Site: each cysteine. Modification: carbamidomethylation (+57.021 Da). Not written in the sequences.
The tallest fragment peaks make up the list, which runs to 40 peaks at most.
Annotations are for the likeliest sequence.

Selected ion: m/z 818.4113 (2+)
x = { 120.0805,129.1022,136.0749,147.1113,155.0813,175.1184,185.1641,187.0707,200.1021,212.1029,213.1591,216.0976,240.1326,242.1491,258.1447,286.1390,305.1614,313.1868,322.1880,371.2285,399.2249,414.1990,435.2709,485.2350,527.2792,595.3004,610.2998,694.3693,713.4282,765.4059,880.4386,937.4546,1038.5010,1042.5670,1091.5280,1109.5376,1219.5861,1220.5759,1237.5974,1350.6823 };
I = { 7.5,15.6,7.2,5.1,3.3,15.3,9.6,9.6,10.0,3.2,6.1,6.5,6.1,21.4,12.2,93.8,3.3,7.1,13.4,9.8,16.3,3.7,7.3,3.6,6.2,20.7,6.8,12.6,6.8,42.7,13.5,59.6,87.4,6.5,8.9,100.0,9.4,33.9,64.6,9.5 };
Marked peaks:
  175.1184 y1+
  322.1880 y2+
  435.2709 y3+
  595.3004 y4+
  694.3693 y5+
  765.4059 y6+
  880.4386 y7+
  937.4546 y8+
  1038.5010 y9+
  1109.5376 y10+
  1237.5974 y11+
  1350.6823 y12+
  187.0707 b2+
  286.1390 b3+
  399.2249 b4+
  527.2792 b5+
  305.1614 y2-NH3+
  1091.5280 y10-H2O+
  1219.5861 y11-H2O+
  1220.5759 y11-NH3+
  610.2998 y11-H2O++
  258.1447 a3+
  371.2285 a4+
  185.1641 int(VI-CO)
  200.1021 int(QA)
  213.1591 int(VI)
  242.1491 int(IQ)
  313.1868 int(IQA)
  120.0805 immonium F
Proposed peptide: ADVIQATGDAVCIFR
Confidence: 99%
Modified residues: only the fixed ones
Monoisotopic mass: 1634.8086 Da
Precursor mass error: -0.4 ppm
Measured neutral mass: 1634.808 Da

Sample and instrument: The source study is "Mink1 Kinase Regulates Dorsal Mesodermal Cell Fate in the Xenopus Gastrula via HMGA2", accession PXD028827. Source species: Xenopus tropicalis. Conditions of this sample: material: whole embryo lysate, soluble fraction; genotype: mink1 crispant; treatment: Cas9 with mink1 sgRNA injection; time: stage 12. MS/MS acquired on LTQ Orbitrap Elite.